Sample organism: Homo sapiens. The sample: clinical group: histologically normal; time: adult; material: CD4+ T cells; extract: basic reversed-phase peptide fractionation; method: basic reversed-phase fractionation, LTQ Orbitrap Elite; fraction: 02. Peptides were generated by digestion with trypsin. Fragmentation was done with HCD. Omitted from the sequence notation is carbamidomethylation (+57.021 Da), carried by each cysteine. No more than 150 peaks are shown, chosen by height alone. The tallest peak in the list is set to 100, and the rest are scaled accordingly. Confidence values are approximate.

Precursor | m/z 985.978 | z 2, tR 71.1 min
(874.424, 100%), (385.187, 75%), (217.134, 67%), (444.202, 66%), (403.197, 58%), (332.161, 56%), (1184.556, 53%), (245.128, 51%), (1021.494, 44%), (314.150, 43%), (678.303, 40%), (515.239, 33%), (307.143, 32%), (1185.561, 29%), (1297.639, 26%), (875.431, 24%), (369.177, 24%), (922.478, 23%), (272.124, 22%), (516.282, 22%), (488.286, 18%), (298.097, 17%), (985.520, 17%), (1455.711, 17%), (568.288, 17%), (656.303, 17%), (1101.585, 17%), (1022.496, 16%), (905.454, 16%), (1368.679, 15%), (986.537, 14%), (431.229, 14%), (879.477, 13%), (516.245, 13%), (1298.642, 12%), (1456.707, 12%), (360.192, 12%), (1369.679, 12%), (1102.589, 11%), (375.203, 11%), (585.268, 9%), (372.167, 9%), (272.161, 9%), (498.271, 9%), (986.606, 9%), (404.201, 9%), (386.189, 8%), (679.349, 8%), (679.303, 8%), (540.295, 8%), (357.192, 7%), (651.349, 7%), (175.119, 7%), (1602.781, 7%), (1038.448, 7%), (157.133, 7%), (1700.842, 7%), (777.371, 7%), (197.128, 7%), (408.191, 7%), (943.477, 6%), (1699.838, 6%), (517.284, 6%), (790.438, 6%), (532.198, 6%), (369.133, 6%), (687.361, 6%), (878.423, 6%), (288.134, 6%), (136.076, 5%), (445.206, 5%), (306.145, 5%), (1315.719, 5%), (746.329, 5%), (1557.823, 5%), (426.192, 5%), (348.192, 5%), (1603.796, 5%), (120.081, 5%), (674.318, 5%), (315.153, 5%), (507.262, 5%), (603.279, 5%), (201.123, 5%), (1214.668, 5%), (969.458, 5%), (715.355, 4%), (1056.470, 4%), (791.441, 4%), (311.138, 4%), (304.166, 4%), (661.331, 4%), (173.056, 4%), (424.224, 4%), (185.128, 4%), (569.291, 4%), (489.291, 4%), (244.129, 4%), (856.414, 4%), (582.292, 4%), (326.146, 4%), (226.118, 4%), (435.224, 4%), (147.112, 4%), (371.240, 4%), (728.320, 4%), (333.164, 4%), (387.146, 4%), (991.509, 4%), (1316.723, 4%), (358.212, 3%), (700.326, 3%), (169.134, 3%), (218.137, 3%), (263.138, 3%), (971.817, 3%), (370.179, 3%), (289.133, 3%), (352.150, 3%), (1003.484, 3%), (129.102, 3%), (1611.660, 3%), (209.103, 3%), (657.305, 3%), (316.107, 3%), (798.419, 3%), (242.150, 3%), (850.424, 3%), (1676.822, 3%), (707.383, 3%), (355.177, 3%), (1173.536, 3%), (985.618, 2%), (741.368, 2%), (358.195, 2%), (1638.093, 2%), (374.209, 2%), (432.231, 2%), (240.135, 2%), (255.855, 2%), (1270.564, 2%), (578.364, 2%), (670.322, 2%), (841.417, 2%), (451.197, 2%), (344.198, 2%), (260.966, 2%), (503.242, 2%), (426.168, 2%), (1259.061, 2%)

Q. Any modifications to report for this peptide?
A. Yes. What should be reported: carbamylation on the N-terminus.

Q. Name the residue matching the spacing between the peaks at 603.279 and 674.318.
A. Gap of 71.039 observed, consistent with residue mass 71.037 for alanine (A).

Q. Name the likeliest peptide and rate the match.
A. (+43.01)-DIPFSAIYFPVYAHCK, 99%

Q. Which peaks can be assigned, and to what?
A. {"120.081": "imm. F", "129.102": "y1-H2O", "136.076": "imm. Y", "147.112": "y1", "244.129": "a2", "272.124": "b2", "272.161": "int. SAI", "288.134": "int. FSA-H2O", "289.133": "y2-H2O", "306.145": "int. FSA", "307.143": "y2", "314.150": "int. PFS-H2O", "315.153": "int. PFS-H2O M+1", "332.161": "int. PFS", "333.164": "int. PFS M+1", "344.198": "int. FPV", "348.192": "int. AIY", "358.212": "int. IPF", "360.192": "int. PVY", "369.133": "int. AHC", "369.177": "b3", "370.179": "b3 M+1", "372.167": "int. YAH", "403.197": "int. PFSA", "404.201": "int. PFSA M+1", "408.191": "int. YFP", "424.224": "int. IYF", "426.192": "y3-H2O", "431.229": "int. PVYA", "432.231": "int. PVYA M+1", "435.224": "int. SAIY", "444.202": "y3", "445.206": "y3 M+1", "507.262": "int. YFPV", "515.239": "y4", "516.245": "y4 M+1", "516.282": "int. PFSAI", "517.284": "int. PFSAI M+1", "532.198": "int. YAHC", "568.288": "int. PVYAH", "569.291": "int. PVYAH M+1", "585.268": "b5-H2O", "603.279": "b5", "656.303": "b6-H2O", "657.305": "b6-H2O M+1", "674.318": "b6", "678.303": "y5", "679.303": "y5 M+1", "679.349": "int. PFSAIY", "728.320": "int. PVYAHC", "777.371": "y6", "841.417": "y14-H2O++", "850.424": "y14++", "874.424": "y7", "875.431": "y7 M+1", "1021.494": "y8", "1022.496": "y8 M+1", "1184.556": "y9", "1185.561": "y9 M+1", "1297.639": "y10", "1298.642": "y10 M+1", "1368.679": "y11", "1369.679": "y11 M+1", "1455.711": "y12", "1456.707": "y12 M+1", "1602.781": "y13", "1603.796": "y13 M+1", "1699.838": "y14", "1700.842": "y14 M+1"}

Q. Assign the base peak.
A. For m/z 874.424, the assignment is y7: the last 7 residues (PVYAHCK), charge 1+.

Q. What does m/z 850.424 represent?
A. What appears at m/z 850.424 is y14++, namely the last 14 residues (PFSAIYFPVYAHCK), charge 2+.

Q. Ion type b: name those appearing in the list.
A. b2, b3, b5 and b6.

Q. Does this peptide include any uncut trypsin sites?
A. Missed cleavages: none.